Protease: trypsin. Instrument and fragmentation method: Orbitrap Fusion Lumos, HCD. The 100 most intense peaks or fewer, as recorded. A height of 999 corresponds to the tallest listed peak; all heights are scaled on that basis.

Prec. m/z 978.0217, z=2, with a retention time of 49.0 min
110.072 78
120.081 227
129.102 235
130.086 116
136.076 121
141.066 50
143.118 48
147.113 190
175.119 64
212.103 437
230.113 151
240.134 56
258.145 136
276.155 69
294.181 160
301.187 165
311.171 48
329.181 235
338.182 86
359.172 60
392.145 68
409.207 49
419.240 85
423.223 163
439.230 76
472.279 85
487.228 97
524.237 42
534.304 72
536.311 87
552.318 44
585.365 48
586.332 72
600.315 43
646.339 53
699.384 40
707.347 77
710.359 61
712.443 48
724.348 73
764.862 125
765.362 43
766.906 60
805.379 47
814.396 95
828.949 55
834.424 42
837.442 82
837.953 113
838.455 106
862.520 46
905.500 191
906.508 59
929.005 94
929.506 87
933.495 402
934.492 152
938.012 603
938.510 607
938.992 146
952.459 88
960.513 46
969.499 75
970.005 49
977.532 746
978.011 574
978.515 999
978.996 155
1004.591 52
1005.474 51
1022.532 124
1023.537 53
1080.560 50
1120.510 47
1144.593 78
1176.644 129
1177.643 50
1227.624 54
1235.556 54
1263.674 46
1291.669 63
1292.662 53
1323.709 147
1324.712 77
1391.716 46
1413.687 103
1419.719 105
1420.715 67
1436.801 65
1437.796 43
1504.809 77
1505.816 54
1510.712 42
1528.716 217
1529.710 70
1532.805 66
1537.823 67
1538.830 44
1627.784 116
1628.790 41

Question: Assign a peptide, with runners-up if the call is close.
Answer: YVRPGGGFVPNFQLFEK
ID confidence: 90%

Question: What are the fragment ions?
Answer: 120.081: imm F, 129.102: y1-H2O, 130.086: y1-NH3, 136.076: imm Y, 147.113: y1, 212.103: int PGG, 258.145: y2-H2O, 276.155: y2, 311.171: int VPN, 359.172: int PNF, 409.207: b8-NH3++, 419.240: b3, 423.223: y3, 487.228: int PNFQ, 536.311: y4, 600.315: int PNFQL, 646.339: b12++, 710.359: b13++, 766.906: b14++, 834.424: b8, 837.953: y15-H2O++, 838.455: y15-H2O++ iso1, 905.500: a9, 906.508: a9 iso1, 933.495: b9, 934.492: b9 iso1, 969.499: precursor-NH3++, 970.005: precursor-NH3++ iso1, 978.011: precursor++, 978.515: precursor++ iso1, 1022.532: y8, 1023.537: y8 iso1, 1144.593: b11, 1291.669: b12, 1292.662: b12 iso1, 1391.716: a13, 1419.719: b13, 1420.715: b13 iso1, 1504.809: a14, 1505.816: a14 iso1, 1532.805: b14

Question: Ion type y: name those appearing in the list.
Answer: y1, y2, y3, y4 and y8.

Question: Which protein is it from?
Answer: Glutathione peroxidase 3 (GPX3, P22352), residues 121 to 137.

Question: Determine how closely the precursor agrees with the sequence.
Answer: The mass error is +9.6 ppm, as the calculated m/z is 978.0123.